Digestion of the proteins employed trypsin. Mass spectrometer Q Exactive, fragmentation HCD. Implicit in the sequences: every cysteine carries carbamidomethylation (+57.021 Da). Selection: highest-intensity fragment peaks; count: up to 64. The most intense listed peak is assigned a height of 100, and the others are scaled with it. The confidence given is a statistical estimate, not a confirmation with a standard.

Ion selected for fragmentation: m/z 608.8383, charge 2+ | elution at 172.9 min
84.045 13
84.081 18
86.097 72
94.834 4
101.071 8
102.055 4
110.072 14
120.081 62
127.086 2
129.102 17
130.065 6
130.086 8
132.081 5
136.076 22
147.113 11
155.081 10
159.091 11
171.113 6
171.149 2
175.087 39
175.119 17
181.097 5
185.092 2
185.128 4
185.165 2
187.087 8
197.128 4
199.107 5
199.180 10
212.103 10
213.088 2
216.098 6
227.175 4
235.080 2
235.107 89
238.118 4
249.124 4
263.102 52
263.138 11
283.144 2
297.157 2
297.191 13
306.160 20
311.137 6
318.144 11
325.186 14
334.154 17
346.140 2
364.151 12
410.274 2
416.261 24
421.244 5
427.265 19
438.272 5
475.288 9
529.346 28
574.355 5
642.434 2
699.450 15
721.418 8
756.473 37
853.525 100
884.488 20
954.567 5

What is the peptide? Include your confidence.
DFTPGGILGAIR, almost certain

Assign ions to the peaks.
86.097 = immonium L/I; 120.081 = immonium F; 127.086 = internal PG-CO; 155.081 = internal PG; 171.113 = internal GI; 175.119 = y1; 181.097 = internal TP-H2O; 185.128 = internal AI; 199.107 = internal TP; 199.180 = internal IL-CO; 212.103 = internal PGG; 227.175 = internal IL; 235.107 = a2; 249.124 = internal FT; 263.102 = b2; 325.186 = internal PGGI; 346.140 = b3-H2O; 364.151 = b3; 416.261 = y4; 427.265 = y9²⁺; 438.272 = internal PGGIL; 529.346 = y5; 642.434 = y6; 699.450 = y7; 756.473 = y8; 853.525 = y9; 954.567 = y10

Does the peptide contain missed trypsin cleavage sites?
No missed sites.

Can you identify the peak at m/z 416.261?
m/z 416.261 is identified as y4, representing the last 4 residues (GAIR), charge 1+.